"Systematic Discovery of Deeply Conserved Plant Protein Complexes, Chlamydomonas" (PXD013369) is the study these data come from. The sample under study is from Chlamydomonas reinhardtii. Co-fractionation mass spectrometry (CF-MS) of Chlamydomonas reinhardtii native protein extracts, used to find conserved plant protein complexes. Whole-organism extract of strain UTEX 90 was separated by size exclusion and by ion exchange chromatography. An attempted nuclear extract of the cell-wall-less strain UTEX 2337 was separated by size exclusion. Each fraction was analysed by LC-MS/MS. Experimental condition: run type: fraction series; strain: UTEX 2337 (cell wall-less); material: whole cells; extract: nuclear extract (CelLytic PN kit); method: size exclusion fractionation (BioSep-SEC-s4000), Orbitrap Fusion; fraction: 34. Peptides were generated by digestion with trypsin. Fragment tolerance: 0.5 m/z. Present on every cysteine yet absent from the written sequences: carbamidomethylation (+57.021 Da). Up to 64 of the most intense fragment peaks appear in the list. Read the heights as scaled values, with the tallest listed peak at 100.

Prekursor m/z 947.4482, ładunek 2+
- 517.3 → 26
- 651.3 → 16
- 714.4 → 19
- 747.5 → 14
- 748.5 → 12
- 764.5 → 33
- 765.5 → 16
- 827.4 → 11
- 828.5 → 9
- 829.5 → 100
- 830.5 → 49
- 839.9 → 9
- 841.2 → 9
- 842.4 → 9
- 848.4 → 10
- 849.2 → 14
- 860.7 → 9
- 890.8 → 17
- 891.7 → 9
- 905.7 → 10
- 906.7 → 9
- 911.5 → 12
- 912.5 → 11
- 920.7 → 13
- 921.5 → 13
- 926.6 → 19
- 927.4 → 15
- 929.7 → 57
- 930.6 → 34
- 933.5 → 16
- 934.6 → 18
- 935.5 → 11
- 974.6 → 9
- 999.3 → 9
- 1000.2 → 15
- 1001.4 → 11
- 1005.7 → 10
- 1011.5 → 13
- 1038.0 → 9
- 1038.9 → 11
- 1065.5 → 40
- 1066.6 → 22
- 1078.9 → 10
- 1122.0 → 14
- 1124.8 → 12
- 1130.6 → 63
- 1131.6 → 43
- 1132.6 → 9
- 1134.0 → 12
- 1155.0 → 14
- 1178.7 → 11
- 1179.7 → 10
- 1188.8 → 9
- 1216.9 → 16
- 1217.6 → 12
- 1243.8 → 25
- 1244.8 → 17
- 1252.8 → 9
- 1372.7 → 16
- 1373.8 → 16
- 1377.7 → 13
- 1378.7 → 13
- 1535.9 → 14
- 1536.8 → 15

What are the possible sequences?
NPFYELWDPTNPATTK
Confidence: high, 99%

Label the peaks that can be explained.
y(5)+ 517.3, b(5)+ 651.3, b(6)-NH3+ 747.5, b(6)+ 764.5, b(6)+ 13C 765.5, y(8)+ 829.5, y(8)+ 13C 830.5, b(7)-NH3+ 933.5, b(8)+ 1065.5, b(8)+ 13C 1066.6, y(10)+ 1130.6, y(10)+ 13C 1131.6, y(11)+ 1243.8, y(11)+ 13C 1244.8, y(12)+ 1372.7, y(12)+ 13C 1373.8, b(11)+ 1377.7, b(11)+ 13C 1378.7, y(13)+ 1535.9, y(13)+ 13C 1536.8

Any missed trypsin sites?
None present.

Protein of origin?
Glyoxal or galactose oxidase (CHLRE_16g657250v5, A0A2K3CTA9), residues 178 to 193.

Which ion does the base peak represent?
m/z 829.5 is labelled y(8)+, which refers to the last 8 residues (PTNPATTK), charge 1+.